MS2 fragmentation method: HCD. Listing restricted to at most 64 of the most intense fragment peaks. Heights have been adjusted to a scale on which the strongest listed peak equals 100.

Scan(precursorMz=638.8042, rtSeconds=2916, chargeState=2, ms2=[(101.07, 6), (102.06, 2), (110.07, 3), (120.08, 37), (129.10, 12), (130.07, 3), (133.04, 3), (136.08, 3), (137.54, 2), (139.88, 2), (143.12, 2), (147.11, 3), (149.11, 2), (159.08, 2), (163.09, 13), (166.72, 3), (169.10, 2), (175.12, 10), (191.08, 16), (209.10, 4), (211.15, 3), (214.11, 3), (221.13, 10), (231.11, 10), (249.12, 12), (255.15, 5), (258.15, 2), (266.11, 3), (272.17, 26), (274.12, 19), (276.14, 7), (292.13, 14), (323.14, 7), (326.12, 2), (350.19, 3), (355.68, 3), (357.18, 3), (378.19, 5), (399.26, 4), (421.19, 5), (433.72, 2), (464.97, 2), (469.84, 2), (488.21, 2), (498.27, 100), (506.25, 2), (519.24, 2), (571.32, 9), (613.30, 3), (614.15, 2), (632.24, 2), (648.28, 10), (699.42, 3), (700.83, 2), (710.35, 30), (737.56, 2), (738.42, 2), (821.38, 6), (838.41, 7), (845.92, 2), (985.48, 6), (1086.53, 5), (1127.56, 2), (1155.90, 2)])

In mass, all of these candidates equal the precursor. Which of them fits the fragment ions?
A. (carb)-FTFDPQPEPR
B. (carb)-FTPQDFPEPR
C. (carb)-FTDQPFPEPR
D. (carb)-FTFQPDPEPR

(carb)-FTFQPDPEPR, labeled D.

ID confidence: firm, 99%
Explained peaks:
y1: 175.12
y2: 272.17
y4: 498.27
y5: 613.30
y6: 710.35
y6^2+: 355.68
y7: 838.41
y8: 985.48
y9: 1086.53
b1: 191.08
b2: 292.13
y2-NH3: 255.15
y7-NH3: 821.38
b2-H2O: 274.12
b3-H2O: 421.19
a1: 163.09
TF-CO internal: 221.13
TF-H2O internal: 231.11
TF internal: 249.12
FQ internal: 276.14
immonium Q: 101.07
immonium E: 102.06
immonium F: 120.08